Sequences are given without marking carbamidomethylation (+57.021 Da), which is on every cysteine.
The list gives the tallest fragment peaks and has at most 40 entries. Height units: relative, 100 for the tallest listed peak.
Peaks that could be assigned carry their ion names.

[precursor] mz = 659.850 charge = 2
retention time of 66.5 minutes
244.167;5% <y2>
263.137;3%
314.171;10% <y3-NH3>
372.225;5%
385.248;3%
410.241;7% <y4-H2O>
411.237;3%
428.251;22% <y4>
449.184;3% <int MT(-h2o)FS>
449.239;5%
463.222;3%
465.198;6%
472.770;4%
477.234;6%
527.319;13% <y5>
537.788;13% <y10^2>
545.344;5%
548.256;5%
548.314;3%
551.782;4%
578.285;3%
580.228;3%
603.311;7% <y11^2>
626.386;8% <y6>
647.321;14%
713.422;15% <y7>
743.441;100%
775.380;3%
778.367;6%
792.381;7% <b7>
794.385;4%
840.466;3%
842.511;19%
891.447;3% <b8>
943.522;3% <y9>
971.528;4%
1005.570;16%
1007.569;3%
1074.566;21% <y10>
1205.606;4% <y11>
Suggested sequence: IMMT(-h2o)FSVVPSPK
Match probability: 85%
Other candidates: none of these (prob. 15%)
Mods: dehydration on T4
Calculated mass: 1317.6825 Da
Cleavages seen: 8 of 11
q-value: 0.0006
Residues whose order the peaks leave open: T4-F5, P9-S10, P11-K12

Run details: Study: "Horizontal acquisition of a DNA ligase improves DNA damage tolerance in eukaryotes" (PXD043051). organism=Adineta vaga. Conditions of this sample: material: whole animal soluble protein extract. Digestion enzyme: trypsin. Mass spectrometer: timsTOF Pro.